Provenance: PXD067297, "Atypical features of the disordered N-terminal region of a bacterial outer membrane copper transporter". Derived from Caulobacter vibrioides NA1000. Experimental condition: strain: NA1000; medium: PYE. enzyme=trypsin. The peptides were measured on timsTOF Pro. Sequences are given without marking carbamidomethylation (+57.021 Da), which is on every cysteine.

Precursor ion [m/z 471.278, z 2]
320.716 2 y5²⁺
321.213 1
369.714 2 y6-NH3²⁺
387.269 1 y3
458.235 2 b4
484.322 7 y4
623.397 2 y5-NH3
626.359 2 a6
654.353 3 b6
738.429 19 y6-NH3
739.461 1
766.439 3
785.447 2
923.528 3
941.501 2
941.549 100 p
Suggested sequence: SVDRPVLR, firm, 99%
PTMs: none
Calculated mass: 940.5454 Da
Intensity explained: 92%
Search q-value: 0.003
Source protein: Lipoprotein (CCNA_01657, A0A0H3C8L9)
Protein positions: 186-193
Protein's organism: Caulobacter vibrioides
Neutral mass: 940.541 Da
Specificity: one end was not made by the enzyme
Residues whose order the peaks leave open: S1-D3, L7-R8